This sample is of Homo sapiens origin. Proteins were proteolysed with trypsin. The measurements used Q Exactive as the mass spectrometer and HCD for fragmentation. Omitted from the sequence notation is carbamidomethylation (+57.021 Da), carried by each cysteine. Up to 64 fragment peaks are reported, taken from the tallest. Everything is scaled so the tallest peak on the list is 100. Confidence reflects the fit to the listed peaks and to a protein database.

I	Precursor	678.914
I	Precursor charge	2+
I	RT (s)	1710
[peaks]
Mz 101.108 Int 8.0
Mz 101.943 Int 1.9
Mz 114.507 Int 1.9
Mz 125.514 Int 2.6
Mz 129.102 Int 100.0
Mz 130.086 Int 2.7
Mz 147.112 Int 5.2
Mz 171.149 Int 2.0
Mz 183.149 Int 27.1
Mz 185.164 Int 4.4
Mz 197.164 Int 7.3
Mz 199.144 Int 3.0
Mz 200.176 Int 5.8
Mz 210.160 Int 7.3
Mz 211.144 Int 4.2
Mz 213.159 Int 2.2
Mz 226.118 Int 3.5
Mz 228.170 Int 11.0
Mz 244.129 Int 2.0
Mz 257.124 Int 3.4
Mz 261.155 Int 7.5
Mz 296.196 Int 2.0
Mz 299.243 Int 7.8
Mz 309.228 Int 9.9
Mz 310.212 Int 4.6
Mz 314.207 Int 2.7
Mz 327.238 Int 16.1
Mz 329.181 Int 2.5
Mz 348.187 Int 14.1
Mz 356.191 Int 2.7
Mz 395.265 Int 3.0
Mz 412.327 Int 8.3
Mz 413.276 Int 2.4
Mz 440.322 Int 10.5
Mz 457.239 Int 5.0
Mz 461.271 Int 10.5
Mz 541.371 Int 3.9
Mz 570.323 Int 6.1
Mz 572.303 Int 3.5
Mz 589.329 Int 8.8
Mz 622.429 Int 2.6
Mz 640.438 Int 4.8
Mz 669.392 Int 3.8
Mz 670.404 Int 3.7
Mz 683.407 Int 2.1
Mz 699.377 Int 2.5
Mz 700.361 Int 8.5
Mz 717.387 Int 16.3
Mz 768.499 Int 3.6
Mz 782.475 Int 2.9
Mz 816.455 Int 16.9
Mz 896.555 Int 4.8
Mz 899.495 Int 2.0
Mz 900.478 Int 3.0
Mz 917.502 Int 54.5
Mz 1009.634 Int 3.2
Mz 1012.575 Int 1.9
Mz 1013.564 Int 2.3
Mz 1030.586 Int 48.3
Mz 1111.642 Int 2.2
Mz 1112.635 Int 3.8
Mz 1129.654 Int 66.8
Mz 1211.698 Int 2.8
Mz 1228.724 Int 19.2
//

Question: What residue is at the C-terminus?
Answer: Lysine (K)

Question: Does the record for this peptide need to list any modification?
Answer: Negative.

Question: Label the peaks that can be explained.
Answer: 147.11 is y1, 261.16 is y2, 348.19 is y3, 461.27 is y4, 589.33 is y5, 717.39 is y6, 816.46 is y7, 917.50 is y8, 1030.59 is y9, 1129.65 is y10, 1228.72 is y11, 228.17 is b2, 327.24 is b3, 440.32 is b4, 541.37 is b5, 640.44 is b6, 768.50 is b7, 896.56 is b8, 1009.63 is b9, 129.10 is y1-H2O, 130.09 is y1-NH3, 244.13 is y2-NH3, 572.30 is y5-NH3, 699.38 is y6-H2O, 700.36 is y6-NH3, 899.50 is y8-H2O, 900.48 is y8-NH3, 1012.58 is y9-H2O, 1013.56 is y9-NH3, 1111.64 is y10-H2O, 1112.64 is y10-NH3, 1211.70 is y11-NH3, 210.16 is b2-H2O, 211.14 is b2-NH3, 309.23 is b3-H2O, 310.21 is b3-NH3, 622.43 is b6-H2O, 101.11 is a1, 200.18 is a2, 299.24 is a3, 412.33 is a4, 670.40 is p-NH3^2, 171.15 is int VV-CO, 185.16 is int VI-CO, 199.14 is int VV, 213.16 is int VI, 257.12 is int QQ, 296.20 is int VIT-H2O, 314.21 is int VIT, 329.18 is int TVQ, 356.19 is int VQQ, 413.28 is int VVIT, 457.24 is int TVQQ

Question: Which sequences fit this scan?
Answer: KVVITVQQLSNK [confident]

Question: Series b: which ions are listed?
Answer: b2, b3, b4, b5, b6, b7, b8 and b9.

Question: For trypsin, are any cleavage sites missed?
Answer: The count is 1, after K1.

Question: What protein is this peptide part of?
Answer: Rab GTPase-activating protein 1-like (RABGAP1L, Q5R372), residues 312 to 323.

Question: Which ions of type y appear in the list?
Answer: y1, y2, y3, y4, y5, y6, y7, y8, y9, y10 and y11.